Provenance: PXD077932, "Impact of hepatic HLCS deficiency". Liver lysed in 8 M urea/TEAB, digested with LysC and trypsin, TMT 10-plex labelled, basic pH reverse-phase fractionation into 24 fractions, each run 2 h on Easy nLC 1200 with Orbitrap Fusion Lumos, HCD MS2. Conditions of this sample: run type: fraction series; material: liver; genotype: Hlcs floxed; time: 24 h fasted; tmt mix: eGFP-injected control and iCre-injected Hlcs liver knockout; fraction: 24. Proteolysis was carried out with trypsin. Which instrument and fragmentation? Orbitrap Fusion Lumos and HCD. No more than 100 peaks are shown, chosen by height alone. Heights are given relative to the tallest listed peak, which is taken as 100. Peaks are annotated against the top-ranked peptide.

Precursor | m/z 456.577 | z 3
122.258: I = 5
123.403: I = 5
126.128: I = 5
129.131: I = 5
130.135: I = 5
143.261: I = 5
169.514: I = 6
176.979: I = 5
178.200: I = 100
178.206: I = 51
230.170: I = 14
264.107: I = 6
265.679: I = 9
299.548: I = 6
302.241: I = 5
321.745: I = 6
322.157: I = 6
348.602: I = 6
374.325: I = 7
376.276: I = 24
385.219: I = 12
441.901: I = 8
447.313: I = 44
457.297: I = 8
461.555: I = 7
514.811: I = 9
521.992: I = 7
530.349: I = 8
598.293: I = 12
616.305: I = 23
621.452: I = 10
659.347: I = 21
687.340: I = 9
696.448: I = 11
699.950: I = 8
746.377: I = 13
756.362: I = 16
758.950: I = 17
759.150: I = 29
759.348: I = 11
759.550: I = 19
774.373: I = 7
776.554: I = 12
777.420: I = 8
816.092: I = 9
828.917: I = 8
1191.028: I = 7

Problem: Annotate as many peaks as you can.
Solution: 376.28: y(1) +K[TMT6plex], 447.31: y(2) +A, 385.22: b(3) +RLD, 616.31: b(6) +SGS, 687.34: b(7) +A, 774.37: b(8) +S, 530.35: y(3)-CH4SO, 598.29: b(6)-H2O, 756.36: b(8)-H2O, 659.35: a(7), 746.38: a(8), 230.17: whole tag, 126.13: reporter ion, 129.13: reporter ion, 130.14: reporter ion

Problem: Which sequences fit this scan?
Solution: RLDSGSASM[Oxidation]AK[TMT6plex]
Confidence: secure

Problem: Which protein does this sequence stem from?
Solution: Long-chain specific acyl-CoA dehydrogenase, mitochondrial (Acadl, P51174), residues 359 to 369.